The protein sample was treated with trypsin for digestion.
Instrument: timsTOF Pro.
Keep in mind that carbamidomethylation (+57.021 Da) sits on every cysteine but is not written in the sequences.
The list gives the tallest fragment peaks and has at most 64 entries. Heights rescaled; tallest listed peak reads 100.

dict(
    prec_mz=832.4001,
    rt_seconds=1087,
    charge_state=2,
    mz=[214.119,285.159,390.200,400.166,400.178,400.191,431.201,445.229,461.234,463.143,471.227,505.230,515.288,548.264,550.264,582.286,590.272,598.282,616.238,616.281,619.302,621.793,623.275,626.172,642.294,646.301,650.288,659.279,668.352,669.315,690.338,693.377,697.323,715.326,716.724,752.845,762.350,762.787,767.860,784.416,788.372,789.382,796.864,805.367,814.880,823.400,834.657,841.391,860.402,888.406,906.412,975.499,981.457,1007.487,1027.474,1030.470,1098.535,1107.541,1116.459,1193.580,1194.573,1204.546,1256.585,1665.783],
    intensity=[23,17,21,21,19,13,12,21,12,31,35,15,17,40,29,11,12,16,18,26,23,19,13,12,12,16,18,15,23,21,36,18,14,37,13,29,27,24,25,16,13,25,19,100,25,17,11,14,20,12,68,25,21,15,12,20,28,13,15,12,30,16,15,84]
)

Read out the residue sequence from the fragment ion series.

The precursor is at m/z 832.4001, its charge is 2+, and its neutral mass is 1662.786 Da.

Here is the y series, read from the C-terminus and starting from water plus a proton (19.018):
y(n) 390.200: +371.182 = residues left unassigned
y(n) 461.234: +71.034 = A
y(n) 548.264: +87.030 = S
y(n) 619.302: +71.038 = A
y(n) 690.338: +71.036 = A
y(n) 805.367: +115.029 = D
y(n) 906.412: +101.045 = T
From the last y ion to the whole peptide (MH+): 757.38 = residues left unassigned

From a start of one proton (1.007), the b ions read from the N-terminal end:
b(n) 214.119: +213.112 = a gap that could be G + R, or N + V
b(n) 285.159: +71.040 = A
b(n) 400.178: +115.019 = D
b(n) 471.227: +71.049 = A

Between the cleavages of b 471.227 and y 906.412, by the precursor mass: 287.16 = a gap that could be M + R

The steps fix (213.112 Da)ADA(287.16 Da)TDAASA(371.182 Da), where a mass stands for residues that they leave open.

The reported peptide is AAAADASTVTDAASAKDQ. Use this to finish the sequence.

Gap 213.112 -> AAA (213.111)
Gap 287.16 -> STV (287.148)
Gap 371.182 -> KDQ (371.180)
Whole peptide: calculated 1662.770 Da, measured 1662.786.

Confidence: fairly high, 90%
Fragment ions: {"y8": 805.367, "y9": 906.412, "y5": 548.264, "y7": 690.338, "b6": 471.227, "y16-NH3++": 752.845, "b3": 214.119, "y6": 619.302, "y3": 390.200, "b5": 400.178, "y17++": 796.864, "b4": 285.159, "prec-H2O++": 823.400, "b15-H2O": 1256.585, "b10-H2O": 841.391, "y17-NH3++": 788.372, "y4": 461.234, "y9-H2O": 888.406, "y12": 1193.580, "b12-H2O": 1027.474}